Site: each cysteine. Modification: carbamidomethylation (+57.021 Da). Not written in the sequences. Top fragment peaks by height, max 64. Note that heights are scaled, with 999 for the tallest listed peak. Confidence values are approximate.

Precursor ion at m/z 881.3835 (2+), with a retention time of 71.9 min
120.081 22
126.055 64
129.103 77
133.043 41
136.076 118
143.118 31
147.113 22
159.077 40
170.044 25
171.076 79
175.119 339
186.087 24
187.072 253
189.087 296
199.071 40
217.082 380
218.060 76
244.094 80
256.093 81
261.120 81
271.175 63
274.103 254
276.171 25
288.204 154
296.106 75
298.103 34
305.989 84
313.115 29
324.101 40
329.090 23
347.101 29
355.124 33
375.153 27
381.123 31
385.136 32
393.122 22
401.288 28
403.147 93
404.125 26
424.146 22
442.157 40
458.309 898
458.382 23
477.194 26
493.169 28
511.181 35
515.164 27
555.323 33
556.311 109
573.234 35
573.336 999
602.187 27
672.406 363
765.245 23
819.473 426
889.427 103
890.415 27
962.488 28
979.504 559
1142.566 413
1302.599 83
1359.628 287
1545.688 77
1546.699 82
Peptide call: SEGEGCYCFVN[Deamidated]GILR [99%]
Mods: deamidation on N11
Chemical formula: C74H112N20O26S2
Theoretical neutral mass: 1760.7498 Da
Matched intensity: 87%
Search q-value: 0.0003
From protein: Bifunctional carbon monoxide dehydrogenase/acetyl-CoA synthase,nickel-inserting subunit (CD630_07240, Q189S2)
Protein positions: 106-120
Species: Clostridioides difficile
Precursor neutral mass: 1760.752 Da
Order not fixed by the main ion series: S1-E2
Matched peaks:
y1 +R 175.119
y2 +L 288.204
y3 +I 401.288
y4 +G 458.309
y5 +N[Deamidated] 573.336
y6 +V 672.406
y7 +F 819.473
y8 +C 979.504
y9 +Y 1142.566
y10 +C 1302.599
y11 +G 1359.628
y13 +GE 1545.688
b2 +SE 217.082
b3 +G 274.103
b4 +E 403.147
y2-NH3 271.175
y5-NH3 556.311
b2-H2O 199.071
b3-H2O 256.093
b4-H2O 385.136
b5-H2O 442.157
b6-H2O 602.187
b7-H2O 765.245
a2 189.087
a4 375.153
int. EG-CO 159.077
int. EG 187.072
int. GC 218.060
int. GEG 244.094
int. CY-CO 296.106
int. CY 324.101
int. EGC-H2O 329.090
int. EGC 347.101
int. GCY 381.123
int. GEGC 404.125
imm F 120.081
imm C(cam) 133.043
imm Y 136.076
y13 iso1 1546.699

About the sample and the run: Organism of origin: Clostridioides difficile 630. The sample: strain: 630; material: spores; extract: total spore proteins, urea 8 M. Enzyme: trypsin. Instrument: Q Exactive HF (fragmentation by HCD).